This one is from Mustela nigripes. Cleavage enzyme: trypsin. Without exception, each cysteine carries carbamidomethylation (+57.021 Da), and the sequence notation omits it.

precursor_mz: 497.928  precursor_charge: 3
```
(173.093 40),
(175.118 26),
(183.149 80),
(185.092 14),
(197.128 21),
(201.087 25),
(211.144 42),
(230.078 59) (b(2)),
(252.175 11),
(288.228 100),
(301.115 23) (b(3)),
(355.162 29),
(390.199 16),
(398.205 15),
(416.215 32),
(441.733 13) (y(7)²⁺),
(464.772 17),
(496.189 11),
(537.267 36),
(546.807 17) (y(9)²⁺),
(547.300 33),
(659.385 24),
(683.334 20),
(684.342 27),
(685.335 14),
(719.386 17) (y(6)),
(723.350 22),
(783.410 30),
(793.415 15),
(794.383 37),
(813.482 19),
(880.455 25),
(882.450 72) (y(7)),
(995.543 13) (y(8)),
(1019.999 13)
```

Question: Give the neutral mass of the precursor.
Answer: The expression (m/z − 1.00728) × 3 evaluates to 1490.762 Da.

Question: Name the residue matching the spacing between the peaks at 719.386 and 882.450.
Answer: They sit 163.064 apart, and that matches tyrosine (Y) (residue mass 163.063).

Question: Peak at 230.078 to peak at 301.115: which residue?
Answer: The interval measures 71.037 and matches alanine (A), residue mass 71.037.

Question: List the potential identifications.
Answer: DNAVPIYDSEKIK
Match confidence: 0.99
Runners-up: none in contention

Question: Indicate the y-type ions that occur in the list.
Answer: y6, y7, y8 and y9.

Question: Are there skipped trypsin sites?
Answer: 1 altogether: after K11.

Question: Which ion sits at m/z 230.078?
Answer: The peak at m/z 230.078 belongs to b(2), i.e. the first 2 residues (DN), charge 1+.